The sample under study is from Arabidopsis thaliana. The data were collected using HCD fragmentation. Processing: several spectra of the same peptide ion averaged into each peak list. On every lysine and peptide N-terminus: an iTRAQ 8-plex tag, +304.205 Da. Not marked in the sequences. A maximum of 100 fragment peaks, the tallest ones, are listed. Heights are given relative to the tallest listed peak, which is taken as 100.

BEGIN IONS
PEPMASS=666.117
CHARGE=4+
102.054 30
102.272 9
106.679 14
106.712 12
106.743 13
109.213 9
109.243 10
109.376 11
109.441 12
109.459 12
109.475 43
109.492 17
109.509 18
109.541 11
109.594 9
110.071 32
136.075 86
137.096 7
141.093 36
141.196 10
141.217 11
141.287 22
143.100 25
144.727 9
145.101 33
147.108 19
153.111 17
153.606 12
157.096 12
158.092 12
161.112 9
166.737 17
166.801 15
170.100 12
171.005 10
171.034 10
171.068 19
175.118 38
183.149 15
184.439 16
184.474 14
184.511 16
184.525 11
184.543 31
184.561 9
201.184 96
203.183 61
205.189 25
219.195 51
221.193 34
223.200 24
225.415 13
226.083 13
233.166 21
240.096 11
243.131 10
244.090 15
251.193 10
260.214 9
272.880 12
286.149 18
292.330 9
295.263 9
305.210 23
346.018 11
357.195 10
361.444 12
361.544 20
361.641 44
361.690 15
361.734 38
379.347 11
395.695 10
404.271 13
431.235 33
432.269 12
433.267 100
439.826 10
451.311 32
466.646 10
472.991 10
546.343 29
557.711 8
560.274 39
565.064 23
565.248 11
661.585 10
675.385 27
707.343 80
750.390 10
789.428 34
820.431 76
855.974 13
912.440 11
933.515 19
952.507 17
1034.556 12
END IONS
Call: QLENYKNETILFEQQR
Estimated confidence: very high, 99%
Other possibilities: none in contention
PTMs: only the fixed ones
Cleavages seen: 12 of 15
Source protein: ATP synthase subunit b, chloroplastic (atpF, P56759)
Residues whose order the peaks leave open: K6-E8
Assigned peaks: 175.12 y1 | 431.24 y3 | 560.27 y4 | 707.34 y5 | 820.43 y6 | 933.52 y7 | 1034.56 y8 | 433.27 b1 | 546.34 b2 | 675.39 b3 | 789.43 b4 | 952.51 b5 | 158.09 y1-17 | 286.15 y2-17 | 855.97 b9-18(2+) | 102.05 E immonium | 136.08 Y immonium | 305.21 tag ion